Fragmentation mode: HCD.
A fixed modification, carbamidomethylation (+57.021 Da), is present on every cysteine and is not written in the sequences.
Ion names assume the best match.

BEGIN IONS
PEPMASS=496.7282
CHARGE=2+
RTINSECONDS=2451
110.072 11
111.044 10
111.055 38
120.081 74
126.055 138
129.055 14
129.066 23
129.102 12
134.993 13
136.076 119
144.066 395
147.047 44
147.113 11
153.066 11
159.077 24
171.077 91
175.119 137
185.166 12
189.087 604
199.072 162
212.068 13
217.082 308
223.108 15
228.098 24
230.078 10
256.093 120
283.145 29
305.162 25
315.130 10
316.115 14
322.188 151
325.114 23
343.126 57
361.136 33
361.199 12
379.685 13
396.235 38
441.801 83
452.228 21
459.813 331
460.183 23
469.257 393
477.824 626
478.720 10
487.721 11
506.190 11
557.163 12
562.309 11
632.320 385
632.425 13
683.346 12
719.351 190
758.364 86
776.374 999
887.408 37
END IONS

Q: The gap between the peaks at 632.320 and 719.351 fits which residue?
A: The gap is 87.031, which matches serine (S), residue mass 87.032.

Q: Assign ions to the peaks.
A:
- F immonium, 120.081
- Y immonium, 136.076
- TG internal, 159.077
- y1, 175.119
- a2, 189.087
- b2-H2O, 199.072
- b2, 217.082
- b3-H2O, 256.093
- y2-NH3, 305.162
- y2, 322.188
- b4-H2O, 343.126
- b4, 361.136
- y6-H2O++, 379.685
- y3-NH3, 452.228
- y3, 469.257
- parent-H2O++, 487.721
- b5-H2O, 506.190
- y4, 632.320
- y5, 719.351
- y6-H2O, 758.364
- y6, 776.374

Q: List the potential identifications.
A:
1) DTGSYFFR (0.99)

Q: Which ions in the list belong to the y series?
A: y1, y2, y3, y4, y5 and y6.